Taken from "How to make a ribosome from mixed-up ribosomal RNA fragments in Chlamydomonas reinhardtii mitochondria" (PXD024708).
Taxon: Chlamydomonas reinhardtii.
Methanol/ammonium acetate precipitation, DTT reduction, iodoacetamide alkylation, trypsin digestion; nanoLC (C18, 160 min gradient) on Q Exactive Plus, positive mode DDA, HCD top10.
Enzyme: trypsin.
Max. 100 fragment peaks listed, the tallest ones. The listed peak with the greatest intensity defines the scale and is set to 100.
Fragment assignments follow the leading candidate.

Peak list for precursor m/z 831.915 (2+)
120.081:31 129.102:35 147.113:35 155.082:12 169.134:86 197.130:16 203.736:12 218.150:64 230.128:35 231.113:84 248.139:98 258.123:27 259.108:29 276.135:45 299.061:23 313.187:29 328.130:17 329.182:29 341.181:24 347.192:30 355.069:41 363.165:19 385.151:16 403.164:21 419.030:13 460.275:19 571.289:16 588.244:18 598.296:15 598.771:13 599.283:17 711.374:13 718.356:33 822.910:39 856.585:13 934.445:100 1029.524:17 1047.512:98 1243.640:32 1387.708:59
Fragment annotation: 934.445 y8+; 248.139 a2+; 1047.512 y9+; 169.134 internal PV-CO; 218.150 y2+; 1387.708 y13+; 276.135 b2+; 822.910 precursor-H2O++; 147.113 y1+; 129.102 y1-H2O+; 718.356 y6+; 1243.640 y11+; 120.081 F immonium; 347.192 y3+; 329.182 y3-H2O+; 259.108 b2-NH3+; 258.123 b2-H2O+; 341.181 internal SGPV; 403.164 b4-NH3+; 363.165 b3+; 460.275 y4+; 599.283 b6-NH3+; 1029.524 y9-H2O+; 197.130 internal PV; 598.296 b6-H2O+; 711.374 b7-H2O+; 155.082 internal GP
Peptide matches:
1. QFSGPVLTDEEIEAK [0.99]
Modifications: none
Chemical formula: C73H115N17O27
Calculated mass: 1661.8148 Da
Explained intensity: 76%
Bonds covered: 10 of 14
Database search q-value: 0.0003
From protein: Uncharacterized protein (CHLRE_06g251000v5, A8HYQ6)
Position in protein: 232-246